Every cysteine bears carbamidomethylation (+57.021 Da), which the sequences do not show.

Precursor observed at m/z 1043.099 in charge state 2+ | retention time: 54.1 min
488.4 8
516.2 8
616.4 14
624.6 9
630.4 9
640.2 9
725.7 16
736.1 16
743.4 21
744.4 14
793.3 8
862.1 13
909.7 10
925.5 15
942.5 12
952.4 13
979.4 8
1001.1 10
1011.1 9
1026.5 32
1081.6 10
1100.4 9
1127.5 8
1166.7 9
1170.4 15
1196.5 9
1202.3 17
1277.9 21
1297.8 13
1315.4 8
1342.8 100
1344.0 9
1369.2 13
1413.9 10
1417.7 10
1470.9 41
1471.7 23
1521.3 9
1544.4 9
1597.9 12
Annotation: a5 488.4, b5 516.2, b8-H2O 725.7, y16++ 736.1, b8 743.4, b12 1081.6, y14 1342.8, y14 isotope 1344.0, y15 1413.9, y16 1470.9
Possible identities:
  AFAIIVGAPAGIGVLMSDAALK, 60%
Measured neutral mass: 2084.183 Da

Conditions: The study's record names Acetobacterium wieringae and Anaerotignum neopropionicum DSM 3847. Conditions of this sample: strain: Acetobacterium wieringae strain JM + Anaerotignum neopropionicum DSM 3847; material: cell pellet; treatment: carbon monoxide with 20 mM acetate; medium: basal medium with 1 mM formate, 0.1 g/L yeast extract, 20 mM acetate, CO/N2/CO2 (50:30:20) headspace; time: day 4; extract: SDS lysate, in-gel trypsin digest; fraction: gel slice 2. Digest: trypsin. Instrument = LTQ Orbitrap; fragmentation = CID. Fragment tolerance: 0.5 m/z.